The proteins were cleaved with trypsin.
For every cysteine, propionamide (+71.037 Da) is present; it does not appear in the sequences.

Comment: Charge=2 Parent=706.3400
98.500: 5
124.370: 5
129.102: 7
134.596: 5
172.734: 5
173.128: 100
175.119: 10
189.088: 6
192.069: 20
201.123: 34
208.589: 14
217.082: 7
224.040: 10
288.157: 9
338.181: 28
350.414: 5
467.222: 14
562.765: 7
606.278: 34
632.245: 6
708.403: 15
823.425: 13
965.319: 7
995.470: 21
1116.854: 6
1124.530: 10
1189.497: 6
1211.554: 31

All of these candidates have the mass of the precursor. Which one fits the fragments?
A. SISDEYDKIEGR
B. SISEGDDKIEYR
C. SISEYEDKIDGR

B. b and y ion matches: 7 for A, 12 for B and 8 for C.

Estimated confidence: 99%
Peak identities: 173.128 is a2 | 175.119 is y1 | 189.088 is internal-SE-CO | 201.123 is b2 | 217.082 is internal-SE | 288.157 is b3 | 338.181 is y2 | 467.222 is y3 | 562.765 is y9++ | 606.278 is y10++ | 708.403 is y5 | 823.425 is y6 | 995.470 is y8 | 1124.530 is y9 | 1211.554 is y10